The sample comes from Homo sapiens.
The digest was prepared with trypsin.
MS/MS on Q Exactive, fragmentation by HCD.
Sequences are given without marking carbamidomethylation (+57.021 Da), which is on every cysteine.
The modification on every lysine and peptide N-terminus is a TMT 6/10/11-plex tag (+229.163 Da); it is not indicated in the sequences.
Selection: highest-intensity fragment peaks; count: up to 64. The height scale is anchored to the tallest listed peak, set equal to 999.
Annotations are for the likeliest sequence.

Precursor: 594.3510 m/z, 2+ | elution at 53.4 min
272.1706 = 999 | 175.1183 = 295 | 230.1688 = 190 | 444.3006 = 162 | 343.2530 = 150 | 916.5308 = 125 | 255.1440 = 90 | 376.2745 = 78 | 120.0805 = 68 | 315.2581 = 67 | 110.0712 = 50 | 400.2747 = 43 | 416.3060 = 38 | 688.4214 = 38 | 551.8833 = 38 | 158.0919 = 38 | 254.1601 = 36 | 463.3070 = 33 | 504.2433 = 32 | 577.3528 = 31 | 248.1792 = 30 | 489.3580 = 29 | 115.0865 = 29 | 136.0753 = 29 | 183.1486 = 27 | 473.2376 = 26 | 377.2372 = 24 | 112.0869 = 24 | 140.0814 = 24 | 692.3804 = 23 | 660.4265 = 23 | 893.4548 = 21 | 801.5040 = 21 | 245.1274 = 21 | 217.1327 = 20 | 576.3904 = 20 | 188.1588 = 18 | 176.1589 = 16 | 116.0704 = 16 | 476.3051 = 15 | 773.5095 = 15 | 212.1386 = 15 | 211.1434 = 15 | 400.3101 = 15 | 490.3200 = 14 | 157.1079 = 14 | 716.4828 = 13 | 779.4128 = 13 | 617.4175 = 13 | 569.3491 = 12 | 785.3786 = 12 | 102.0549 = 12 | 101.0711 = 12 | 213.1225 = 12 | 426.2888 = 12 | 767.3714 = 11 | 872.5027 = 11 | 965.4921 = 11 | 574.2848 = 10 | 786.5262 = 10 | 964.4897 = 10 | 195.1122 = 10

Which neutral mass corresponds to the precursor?
1186.687 Da, from (m/z − 1.00728) × 2.

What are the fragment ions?
y1	175.1183
y2	272.1706
b1	343.2530
b2	444.3006
b4	688.4214
b5	801.5040
b6	916.5308
y1-H2O	157.1079
y1-NH3	158.0919
y2-H2O	254.1601
y2-NH3	255.1440
b2-H2O	426.2888
a1	315.2581
a2	416.3060
a4	660.4265
a5	773.5095
internal-PF-CO	217.1327
internal-PF	245.1274
internal-PFLD	473.2376
R-NH3 immonium	112.0869
F immonium	120.0805
whole tag	230.1688

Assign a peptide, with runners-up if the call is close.
LTPFLDPR
ID confidence: 0.98